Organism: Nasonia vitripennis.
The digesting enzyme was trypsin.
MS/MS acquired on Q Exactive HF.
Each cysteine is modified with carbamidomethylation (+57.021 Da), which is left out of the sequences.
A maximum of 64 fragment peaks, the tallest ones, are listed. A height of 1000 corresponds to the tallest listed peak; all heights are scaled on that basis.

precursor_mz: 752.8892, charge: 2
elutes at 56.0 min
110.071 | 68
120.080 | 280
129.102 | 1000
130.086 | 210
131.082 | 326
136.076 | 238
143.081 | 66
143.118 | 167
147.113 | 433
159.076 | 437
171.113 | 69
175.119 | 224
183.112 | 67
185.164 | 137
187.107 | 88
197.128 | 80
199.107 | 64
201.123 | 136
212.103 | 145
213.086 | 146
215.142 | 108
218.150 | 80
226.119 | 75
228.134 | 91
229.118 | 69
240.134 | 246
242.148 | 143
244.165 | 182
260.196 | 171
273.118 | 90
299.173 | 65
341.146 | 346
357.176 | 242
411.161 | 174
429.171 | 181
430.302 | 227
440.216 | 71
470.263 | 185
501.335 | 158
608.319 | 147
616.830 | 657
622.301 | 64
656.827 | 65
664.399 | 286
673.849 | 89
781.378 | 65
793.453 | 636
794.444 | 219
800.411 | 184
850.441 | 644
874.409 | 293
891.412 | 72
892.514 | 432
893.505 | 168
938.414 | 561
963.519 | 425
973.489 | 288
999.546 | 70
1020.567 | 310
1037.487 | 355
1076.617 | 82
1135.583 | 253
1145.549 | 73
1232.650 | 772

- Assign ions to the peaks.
  129.102: y1-H2O; 130.086: y1-NH3; 131.082: a2; 136.076: Y immonium; 143.118: internal GL-CO; 147.113: y1; 159.076: b2; 171.113: internal GL; 201.123: internal VE-CO; 212.103: internal NP; 213.086: internal PD; 228.134: internal QV; 229.118: internal VE; 242.148: internal AGL; 260.196: y2; 273.118: b3; 341.146: internal PDQ; 357.176: internal QVE; 430.302: y4; 440.216: internal PDQV; 501.335: y5; 608.319: y11-NH3²⁺; 616.830: y11²⁺; 664.399: y6; 673.849: y12²⁺; 793.453: y7; 892.514: y8; 1020.567: y9; 1135.583: y10; 1232.650: y11

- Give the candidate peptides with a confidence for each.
  SANPDQVEYAGLIK (confident)

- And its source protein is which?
  Cold shock domain-containing protein E1 (100123206, A0A7M7QS03), residues 707 to 720.

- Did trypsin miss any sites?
  The peptide contains none.

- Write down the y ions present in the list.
  y1, y2, y4, y5, y6, y7, y8, y9, y10, y11 and y12.

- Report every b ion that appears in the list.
  b2 and b3.